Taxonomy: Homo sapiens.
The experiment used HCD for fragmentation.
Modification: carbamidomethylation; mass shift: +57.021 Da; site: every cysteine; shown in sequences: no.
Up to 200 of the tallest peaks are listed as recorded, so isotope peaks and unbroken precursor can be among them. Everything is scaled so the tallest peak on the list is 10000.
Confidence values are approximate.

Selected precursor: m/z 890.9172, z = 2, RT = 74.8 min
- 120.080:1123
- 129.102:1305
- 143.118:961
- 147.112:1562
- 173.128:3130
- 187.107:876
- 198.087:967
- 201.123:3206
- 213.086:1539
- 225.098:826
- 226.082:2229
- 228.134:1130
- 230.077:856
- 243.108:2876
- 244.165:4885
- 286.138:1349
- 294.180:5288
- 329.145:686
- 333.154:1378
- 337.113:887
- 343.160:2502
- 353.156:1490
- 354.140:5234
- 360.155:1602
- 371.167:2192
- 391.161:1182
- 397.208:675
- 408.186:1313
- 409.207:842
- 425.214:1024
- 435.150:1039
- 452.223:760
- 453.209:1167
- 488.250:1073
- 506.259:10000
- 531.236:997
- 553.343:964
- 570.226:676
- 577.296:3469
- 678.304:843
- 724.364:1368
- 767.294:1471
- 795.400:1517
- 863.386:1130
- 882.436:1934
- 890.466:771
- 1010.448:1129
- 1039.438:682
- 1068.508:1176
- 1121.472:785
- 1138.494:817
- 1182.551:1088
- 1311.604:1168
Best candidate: QNQVENWSAFAPDFK - 0.99
PTMs: none
Molecular formula: C81H113N21O25
Mass error: -1.0 ppm
Cleavages seen: 13 of 14
Source protein: Retinoblastoma-binding protein 5 (RBBP5, Q15291)
Taxon: Homo sapiens
Stretches of unproven order: Q1-N2
Annotation: 120.080 immonium F; 129.102 y_1-H2O; 147.112 y_1; 213.086 internal PD; 225.098 b_2-H2O; 226.082 b_2-NH3; 228.134 internal QV; 243.108 b_2; 294.180 y_2; 343.160 internal VEN; 353.156 b_3-H2O; 354.140 b_3-NH3; 360.155 internal PDF; 371.167 b_3; 409.207 y_3; 452.223 b_4-H2O; 453.209 b_4-NH3; 488.250 y_4-H2O; 506.259 y_4; 577.296 y_5; 724.364 y_6; 795.400 y_7; 882.436 y_8; 1068.508 y_9; 1182.551 y_10; 1311.604 y_11